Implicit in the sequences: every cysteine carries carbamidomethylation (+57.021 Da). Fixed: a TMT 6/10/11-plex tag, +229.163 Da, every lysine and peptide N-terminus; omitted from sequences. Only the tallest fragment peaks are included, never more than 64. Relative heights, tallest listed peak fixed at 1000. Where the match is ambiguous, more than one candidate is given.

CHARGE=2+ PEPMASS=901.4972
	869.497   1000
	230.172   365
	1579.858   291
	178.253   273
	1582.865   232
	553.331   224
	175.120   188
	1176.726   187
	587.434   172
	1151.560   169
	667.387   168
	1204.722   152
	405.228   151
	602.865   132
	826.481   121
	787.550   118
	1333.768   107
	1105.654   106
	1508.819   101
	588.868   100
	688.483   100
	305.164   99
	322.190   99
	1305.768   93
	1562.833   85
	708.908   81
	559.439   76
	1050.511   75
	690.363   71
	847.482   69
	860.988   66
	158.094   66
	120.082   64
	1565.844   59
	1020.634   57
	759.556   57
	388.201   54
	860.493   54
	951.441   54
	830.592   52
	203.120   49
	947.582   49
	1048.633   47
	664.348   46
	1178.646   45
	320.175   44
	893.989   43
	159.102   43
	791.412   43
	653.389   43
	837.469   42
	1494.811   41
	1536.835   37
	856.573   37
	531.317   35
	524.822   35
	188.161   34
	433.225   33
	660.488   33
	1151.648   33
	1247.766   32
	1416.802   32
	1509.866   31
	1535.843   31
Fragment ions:
175.12 → y1
322.19 → y2
587.43 → b1
688.48 → b2
787.55 → b3
947.58 → b4
1048.63 → b5
524.82 → b5++
1105.65 → b6
553.33 → b6++
1204.72 → b7
602.87 → b7++
1333.77 → b8
667.39 → b8++
158.09 → y1-NH3
305.16 → y2-NH3
405.23 → y3-CH4SO
690.36 → y6-CH4SO
791.41 → y7-CH4SO
951.44 → y8-CH4SO
1050.51 → y9-CH4SO
1151.56 → y10-CH4SO
1416.80 → b9-CH4SO
559.44 → a1
660.49 → a2
759.56 → a3
1020.63 → a5
1176.73 → a7
1305.77 → a8
869.50 → p-CH4SO++
120.08 → immonium F
230.17 → intact tag
What it could be:
#1 KTVCTGVEM(ox)FR	0.99
Formula: C72[13C]8H134N18[15N]2O22S2
Theoretical neutral mass: 1800.9632 Da
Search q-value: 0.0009
Protein's organism: Desulfitobacterium hafniense
Precursor neutral mass: 1800.980 Da
Order not shown by the fragments: none

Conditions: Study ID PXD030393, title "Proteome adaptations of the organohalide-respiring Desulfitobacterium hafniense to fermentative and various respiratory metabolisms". The sample originates from Desulfitobacterium hafniense DCB-2. The sample: strain: DCB-2; material: cells; extract: OFF-Gel peptide fraction; fraction: 12. Proteins were cut into peptides with trypsin. Instrument: Orbitrap Fusion Lumos (fragmentation by HCD).